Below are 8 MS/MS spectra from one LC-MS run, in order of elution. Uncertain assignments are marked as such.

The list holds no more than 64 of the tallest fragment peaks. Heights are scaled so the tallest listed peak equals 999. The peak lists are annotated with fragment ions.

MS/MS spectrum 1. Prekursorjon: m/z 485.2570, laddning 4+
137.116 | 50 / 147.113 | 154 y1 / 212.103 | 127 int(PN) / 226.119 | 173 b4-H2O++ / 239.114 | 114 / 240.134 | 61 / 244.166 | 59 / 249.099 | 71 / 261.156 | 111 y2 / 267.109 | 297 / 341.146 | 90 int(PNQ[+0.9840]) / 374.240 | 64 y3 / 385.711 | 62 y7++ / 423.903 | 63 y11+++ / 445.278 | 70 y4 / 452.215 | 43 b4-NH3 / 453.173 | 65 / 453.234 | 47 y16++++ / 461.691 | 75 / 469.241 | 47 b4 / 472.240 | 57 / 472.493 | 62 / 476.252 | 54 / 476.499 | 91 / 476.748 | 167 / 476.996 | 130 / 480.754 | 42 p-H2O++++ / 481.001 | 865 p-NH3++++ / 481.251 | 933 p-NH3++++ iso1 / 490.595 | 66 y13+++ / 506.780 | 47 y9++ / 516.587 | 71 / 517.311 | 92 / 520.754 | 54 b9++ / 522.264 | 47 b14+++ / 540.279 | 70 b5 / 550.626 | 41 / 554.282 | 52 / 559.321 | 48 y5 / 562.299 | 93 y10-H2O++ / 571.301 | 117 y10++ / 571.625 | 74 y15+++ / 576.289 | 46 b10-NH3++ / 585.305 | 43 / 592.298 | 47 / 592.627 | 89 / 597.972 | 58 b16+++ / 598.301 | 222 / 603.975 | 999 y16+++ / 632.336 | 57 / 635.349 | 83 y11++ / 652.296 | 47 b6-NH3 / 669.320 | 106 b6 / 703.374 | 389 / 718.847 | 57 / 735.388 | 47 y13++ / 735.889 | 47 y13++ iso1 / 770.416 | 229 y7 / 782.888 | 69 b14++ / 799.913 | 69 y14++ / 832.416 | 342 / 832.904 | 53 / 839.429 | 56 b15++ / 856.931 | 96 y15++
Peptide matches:
1. KPNQ[+0.9840]AEKENKPNNALNK, fair
2. KPN[+0.9840]QAEKENKPNNALNK, speculative
Localization is not certain.

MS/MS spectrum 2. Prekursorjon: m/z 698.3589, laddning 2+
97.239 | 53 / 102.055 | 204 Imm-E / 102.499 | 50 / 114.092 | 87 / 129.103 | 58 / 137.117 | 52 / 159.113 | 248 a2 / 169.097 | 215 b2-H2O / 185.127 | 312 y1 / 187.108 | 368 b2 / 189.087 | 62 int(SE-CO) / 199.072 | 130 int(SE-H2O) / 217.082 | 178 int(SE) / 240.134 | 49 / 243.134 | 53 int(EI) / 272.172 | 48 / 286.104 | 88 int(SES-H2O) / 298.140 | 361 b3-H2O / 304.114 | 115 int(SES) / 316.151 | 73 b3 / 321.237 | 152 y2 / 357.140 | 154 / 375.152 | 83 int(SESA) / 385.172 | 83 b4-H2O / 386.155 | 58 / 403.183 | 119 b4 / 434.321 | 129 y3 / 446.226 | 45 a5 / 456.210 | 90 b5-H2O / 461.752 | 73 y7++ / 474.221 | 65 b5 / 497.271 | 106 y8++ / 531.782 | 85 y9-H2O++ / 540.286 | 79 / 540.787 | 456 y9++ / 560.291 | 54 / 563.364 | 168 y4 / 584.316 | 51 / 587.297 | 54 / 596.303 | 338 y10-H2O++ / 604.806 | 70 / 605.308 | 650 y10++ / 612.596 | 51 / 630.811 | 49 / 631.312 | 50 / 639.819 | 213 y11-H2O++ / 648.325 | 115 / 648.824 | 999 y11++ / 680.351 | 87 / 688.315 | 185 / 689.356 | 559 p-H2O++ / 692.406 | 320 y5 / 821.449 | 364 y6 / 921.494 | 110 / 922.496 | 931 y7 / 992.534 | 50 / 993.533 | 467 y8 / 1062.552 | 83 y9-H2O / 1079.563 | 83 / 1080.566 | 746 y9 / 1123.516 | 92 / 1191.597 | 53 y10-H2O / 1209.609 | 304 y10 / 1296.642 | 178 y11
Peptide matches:
1. VSESATEEEIK[+8.0142]R[+10.0083], firm

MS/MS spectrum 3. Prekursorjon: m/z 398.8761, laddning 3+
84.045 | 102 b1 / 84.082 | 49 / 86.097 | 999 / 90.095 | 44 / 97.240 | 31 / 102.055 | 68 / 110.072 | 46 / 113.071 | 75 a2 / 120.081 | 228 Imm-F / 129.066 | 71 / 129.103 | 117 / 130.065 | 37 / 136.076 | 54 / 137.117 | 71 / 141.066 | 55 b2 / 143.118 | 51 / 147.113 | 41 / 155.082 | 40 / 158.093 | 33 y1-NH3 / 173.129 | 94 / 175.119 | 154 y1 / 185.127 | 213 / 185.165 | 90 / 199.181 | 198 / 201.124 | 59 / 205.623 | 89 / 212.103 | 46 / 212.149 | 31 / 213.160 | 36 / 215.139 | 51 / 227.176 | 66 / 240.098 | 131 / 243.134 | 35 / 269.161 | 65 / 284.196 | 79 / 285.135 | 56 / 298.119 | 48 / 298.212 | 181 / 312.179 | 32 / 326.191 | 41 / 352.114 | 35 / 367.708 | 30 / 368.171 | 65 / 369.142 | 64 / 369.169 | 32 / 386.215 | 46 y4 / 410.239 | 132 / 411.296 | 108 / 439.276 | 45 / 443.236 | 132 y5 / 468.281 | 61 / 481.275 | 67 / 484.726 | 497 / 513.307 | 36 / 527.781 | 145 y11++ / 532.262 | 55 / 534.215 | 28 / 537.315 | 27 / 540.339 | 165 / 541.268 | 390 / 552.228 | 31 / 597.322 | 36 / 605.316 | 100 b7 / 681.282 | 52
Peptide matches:
1. [+26.0157]-GGPRPGGFGGGPR, fair

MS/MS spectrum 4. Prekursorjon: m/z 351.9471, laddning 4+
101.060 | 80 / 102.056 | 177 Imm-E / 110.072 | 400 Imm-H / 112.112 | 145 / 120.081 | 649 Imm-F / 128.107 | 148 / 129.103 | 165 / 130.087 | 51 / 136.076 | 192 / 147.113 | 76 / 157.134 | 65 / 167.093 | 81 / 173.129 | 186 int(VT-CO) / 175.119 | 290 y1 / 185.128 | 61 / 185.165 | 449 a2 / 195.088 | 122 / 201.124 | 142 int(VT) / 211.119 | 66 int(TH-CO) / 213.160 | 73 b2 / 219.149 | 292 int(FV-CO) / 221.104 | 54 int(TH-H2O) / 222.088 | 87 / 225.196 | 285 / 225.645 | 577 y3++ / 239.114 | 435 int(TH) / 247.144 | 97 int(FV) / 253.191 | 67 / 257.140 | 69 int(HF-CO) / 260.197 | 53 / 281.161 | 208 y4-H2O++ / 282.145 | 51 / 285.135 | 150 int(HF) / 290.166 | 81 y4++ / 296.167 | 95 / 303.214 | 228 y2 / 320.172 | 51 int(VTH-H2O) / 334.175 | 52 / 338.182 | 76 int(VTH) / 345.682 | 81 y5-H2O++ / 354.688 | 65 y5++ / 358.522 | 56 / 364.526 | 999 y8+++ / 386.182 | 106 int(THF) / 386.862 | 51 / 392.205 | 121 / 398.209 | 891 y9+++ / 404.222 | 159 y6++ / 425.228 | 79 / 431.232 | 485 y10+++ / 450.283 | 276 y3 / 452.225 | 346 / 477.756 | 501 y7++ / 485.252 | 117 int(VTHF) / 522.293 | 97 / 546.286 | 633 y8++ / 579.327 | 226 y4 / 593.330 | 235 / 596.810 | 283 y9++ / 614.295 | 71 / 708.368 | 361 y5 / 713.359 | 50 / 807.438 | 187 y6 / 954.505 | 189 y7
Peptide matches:
1. LVTHFVQ[+0.9840]EFKR, firm

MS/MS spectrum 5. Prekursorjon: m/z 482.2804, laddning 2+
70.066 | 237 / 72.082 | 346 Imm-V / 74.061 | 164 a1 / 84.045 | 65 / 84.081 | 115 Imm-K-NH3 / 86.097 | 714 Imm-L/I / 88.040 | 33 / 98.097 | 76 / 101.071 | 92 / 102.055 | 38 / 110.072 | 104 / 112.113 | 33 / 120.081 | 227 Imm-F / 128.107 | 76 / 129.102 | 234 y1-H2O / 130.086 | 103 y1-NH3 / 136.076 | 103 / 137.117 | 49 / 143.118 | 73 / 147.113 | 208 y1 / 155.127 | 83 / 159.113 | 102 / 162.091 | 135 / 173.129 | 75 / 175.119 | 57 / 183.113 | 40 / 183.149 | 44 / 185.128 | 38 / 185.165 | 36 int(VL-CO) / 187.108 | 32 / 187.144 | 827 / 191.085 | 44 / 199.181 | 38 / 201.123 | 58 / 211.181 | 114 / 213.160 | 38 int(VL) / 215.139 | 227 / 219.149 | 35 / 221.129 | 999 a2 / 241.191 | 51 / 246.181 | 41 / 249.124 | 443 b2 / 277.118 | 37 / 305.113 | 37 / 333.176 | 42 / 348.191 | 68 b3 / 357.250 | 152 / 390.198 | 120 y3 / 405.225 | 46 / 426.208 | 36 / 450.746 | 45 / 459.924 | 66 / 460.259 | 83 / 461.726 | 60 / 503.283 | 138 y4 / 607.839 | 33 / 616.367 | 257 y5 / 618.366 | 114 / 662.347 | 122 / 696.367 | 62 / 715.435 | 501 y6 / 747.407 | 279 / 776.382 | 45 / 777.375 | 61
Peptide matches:
1. TFVLINQ[+0.9840]K, good
2. TFVLIN[+0.9840]QK, speculative
Localization is not certain.

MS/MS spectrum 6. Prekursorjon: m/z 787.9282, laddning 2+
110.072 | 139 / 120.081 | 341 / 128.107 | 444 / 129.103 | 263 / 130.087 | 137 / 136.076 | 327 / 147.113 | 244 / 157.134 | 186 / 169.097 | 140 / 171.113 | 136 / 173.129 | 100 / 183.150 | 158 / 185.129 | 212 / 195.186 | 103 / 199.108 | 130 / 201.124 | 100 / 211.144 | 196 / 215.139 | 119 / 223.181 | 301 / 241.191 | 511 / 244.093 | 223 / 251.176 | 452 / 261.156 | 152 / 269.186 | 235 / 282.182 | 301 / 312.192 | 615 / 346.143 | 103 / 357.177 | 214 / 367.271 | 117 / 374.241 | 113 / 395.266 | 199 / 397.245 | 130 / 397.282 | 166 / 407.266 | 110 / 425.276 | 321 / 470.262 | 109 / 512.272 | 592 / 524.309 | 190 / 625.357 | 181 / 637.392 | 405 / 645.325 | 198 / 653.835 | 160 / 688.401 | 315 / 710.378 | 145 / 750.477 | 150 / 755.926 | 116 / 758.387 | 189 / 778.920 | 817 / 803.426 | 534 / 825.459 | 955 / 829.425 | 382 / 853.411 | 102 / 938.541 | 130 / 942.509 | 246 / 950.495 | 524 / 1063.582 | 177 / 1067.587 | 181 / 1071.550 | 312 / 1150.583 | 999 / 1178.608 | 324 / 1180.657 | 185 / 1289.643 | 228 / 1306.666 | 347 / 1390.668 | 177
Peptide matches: not identified

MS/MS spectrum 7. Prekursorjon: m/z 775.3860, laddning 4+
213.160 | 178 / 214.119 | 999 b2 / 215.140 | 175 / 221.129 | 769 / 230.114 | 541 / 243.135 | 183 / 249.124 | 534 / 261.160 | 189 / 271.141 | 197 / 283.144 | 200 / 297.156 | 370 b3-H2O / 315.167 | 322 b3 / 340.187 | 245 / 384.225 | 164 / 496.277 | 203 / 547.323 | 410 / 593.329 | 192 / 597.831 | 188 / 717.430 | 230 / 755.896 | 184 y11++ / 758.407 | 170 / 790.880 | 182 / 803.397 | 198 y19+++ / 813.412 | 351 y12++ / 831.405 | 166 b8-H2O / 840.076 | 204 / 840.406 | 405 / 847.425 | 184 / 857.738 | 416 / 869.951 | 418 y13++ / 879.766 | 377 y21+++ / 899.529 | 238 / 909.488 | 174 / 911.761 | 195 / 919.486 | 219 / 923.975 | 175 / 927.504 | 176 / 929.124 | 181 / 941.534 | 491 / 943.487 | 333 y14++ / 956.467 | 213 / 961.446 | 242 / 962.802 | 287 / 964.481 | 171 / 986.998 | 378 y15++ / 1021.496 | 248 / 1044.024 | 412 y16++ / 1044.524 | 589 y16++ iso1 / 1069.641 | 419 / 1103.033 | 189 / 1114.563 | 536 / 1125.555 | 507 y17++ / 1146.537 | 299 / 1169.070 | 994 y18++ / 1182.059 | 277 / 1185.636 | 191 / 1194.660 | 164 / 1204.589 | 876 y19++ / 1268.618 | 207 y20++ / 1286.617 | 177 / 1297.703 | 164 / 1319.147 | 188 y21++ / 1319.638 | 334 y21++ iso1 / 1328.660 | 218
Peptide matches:
1. NVTFTQASYNSFIDLQDK[+8.0142]LHQNIC[+125.0477]R[+10.0083], firm

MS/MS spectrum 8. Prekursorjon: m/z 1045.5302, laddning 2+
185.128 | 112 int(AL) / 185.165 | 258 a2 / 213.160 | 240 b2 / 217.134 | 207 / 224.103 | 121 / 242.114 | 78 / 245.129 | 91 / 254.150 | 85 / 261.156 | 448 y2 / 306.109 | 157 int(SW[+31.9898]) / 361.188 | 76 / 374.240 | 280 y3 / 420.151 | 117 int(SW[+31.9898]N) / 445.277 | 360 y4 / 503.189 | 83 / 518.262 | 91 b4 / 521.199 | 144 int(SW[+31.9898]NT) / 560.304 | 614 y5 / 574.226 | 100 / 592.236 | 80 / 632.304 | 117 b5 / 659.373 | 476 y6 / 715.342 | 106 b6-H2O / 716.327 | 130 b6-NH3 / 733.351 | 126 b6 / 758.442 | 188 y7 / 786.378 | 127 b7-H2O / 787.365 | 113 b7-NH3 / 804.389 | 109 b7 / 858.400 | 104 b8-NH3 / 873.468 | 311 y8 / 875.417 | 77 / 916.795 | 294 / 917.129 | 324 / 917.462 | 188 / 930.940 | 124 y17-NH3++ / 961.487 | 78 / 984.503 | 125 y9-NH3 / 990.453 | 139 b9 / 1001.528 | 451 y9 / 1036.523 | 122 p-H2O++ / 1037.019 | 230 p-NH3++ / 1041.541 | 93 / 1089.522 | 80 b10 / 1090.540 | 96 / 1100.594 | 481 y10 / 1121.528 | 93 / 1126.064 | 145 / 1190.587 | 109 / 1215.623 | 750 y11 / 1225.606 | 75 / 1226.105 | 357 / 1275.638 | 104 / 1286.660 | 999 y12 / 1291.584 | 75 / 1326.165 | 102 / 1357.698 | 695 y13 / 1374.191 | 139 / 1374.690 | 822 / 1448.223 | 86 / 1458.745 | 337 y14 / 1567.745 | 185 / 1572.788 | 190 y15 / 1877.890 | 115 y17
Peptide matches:
1. VLSW[+31.9898]NTAADVQDVVDALNK, good

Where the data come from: Biological source: Drosophila melanogaster. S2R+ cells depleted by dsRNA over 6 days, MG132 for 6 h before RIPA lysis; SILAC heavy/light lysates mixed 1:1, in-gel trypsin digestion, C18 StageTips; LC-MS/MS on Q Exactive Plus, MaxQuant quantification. Sample details: strain: S2R+; material: cells; silac mix: Hakai knockdown (heavy) vs lacZ control knockdown (light), forward. Protein cleavage by trypsin. MS2 spectra: HCD, acquired on Q Exactive Plus.